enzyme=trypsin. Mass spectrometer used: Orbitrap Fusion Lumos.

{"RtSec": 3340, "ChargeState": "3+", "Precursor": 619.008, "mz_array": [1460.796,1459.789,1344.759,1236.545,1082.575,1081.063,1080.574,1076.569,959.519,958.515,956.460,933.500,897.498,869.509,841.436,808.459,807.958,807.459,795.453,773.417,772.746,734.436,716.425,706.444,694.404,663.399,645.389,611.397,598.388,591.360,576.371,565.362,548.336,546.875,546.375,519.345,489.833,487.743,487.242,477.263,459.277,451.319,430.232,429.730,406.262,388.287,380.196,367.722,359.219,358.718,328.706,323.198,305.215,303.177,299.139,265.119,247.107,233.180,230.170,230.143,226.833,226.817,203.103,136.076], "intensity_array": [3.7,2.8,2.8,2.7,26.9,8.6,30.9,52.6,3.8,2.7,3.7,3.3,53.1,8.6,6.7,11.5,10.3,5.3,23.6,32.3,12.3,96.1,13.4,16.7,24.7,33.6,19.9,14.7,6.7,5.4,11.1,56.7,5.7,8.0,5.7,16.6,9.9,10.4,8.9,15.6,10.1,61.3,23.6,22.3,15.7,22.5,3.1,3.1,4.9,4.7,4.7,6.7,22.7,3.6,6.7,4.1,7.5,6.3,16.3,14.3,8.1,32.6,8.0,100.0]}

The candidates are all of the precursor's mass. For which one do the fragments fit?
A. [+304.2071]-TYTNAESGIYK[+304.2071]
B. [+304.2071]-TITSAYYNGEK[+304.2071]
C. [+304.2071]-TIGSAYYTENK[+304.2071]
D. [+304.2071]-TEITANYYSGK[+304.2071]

Final answer: C, [+304.2071]-TIGSAYYTENK[+304.2071]. Ion types: b and y; matched: 2 for A, 3 for B, 11 for C and 2 for D.

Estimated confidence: confident
Ions assigned: [(136.076, "imm(Y)"), (247.107, "internal YT-H2O"), (265.119, "internal YT"), (305.215, "whole tag"), (406.262, "b1"), (451.319, "y1"), (519.345, "b2"), (548.336, "y2-NH3"), (565.362, "y2"), (576.371, "b3"), (645.389, "b4-H2O"), (663.399, "b4"), (694.404, "y3"), (706.444, "a5"), (716.425, "b5-H2O"), (734.436, "b5"), (795.453, "y4"), (869.509, "a6"), (897.498, "b6"), (958.515, "y5")]